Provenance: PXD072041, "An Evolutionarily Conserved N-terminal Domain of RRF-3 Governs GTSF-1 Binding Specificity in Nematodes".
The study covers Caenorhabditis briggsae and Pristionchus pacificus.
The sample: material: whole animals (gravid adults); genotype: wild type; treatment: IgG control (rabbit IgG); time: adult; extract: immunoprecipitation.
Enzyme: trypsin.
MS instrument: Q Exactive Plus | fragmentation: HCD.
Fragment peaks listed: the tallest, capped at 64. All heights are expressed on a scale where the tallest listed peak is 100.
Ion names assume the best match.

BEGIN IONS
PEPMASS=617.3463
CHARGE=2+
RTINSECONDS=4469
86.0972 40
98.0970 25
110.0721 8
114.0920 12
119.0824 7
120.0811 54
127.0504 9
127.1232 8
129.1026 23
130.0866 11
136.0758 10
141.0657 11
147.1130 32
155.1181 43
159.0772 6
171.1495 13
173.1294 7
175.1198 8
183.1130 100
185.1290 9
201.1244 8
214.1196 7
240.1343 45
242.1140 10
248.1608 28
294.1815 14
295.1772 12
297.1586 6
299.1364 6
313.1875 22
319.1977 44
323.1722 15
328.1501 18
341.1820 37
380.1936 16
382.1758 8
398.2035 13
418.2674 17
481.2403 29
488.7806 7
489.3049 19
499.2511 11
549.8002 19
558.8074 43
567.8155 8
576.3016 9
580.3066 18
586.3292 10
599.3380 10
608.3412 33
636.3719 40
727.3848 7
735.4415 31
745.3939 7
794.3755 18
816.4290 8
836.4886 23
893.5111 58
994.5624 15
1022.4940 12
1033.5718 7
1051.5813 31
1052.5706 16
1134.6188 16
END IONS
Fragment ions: none made
Best hit: no reliable match